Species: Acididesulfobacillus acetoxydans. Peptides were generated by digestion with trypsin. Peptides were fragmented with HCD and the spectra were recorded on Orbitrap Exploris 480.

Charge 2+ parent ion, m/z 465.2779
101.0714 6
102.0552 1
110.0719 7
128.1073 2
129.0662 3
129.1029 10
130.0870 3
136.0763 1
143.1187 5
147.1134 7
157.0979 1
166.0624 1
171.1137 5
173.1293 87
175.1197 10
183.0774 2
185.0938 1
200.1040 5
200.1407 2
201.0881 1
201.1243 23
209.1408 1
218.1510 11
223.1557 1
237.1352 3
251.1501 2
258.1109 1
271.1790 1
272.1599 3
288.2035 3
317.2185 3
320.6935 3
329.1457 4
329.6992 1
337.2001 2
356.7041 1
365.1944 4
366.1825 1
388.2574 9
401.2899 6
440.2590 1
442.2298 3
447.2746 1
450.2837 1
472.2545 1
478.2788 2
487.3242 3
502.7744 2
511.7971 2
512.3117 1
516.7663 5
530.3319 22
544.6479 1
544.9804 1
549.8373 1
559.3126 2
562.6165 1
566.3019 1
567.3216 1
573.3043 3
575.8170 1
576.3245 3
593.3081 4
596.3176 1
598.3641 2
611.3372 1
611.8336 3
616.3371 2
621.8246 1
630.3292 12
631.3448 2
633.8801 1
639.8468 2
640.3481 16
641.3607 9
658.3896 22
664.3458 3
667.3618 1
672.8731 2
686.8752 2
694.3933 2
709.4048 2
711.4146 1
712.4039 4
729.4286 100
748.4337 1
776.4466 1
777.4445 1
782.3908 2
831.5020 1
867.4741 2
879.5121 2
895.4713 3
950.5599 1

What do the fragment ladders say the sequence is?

Precursor m/z 465.2779, charge 2+, neutral mass 928.541 Da.

y series | from C-terminus | start H2O + H+ (19.018):
y1 175.1197: +156.1019 = R
y2 288.2035: +113.0838 = L/I
y3 401.2899: +113.0864 = L/I
y4 530.3319: +129.0420 = E
y5 658.3896: +128.0577 = Q
y6 729.4286: +71.0390 = A
Delta (MH+ - last y): 200.12 = a gap, perhaps L/I + S, or T + V

Reading the b ions from the N-terminus, with a proton (1.007) as the start:
b2 201.1243: +200.1170 = a gap, perhaps L/I + S, or T + V
b3 272.1599: +71.0356 = A

Sequence with mass gaps: (200.1170 Da)AQELLR. Mass does not tell L from I, so L stands for either.

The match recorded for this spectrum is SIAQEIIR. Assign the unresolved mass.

The gap of 200.1170 is SI, calculated 200.116.
The peptide's calculated mass is 928.534 Da.

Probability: 99%
Fragment ions:
ion	m/z
y1 +R	175.1197
y2 +I	288.2035
y3 +I	401.2899
y4 +E	530.3319
y5 +Q	658.3896
y5²⁺	329.6992
y6 +A	729.4286
b2 +SI	201.1243
b3 +A	272.1599
y2-NH3	271.1790
y5-NH3	641.3607
y5-H2O²⁺	320.6935
y6-H2O	711.4146
y6-NH3	712.4039
y6-NH3²⁺	356.7041
a2	173.1293
int AQ	200.1040
int QE	258.1109
int AQE	329.1457
int IAQE	442.2298
immonium Q	101.0714
immonium E	102.0552
Another precursor seems to contribute: GAVHLDAPVRENLVAVAK (4+), giving b2 129.0662, y1 147.1134, y2 218.1510, y3 317.2185, b4 365.1944, y4 388.2574, b5 478.2788, y5 487.3242, b6 593.3081, b7 664.3458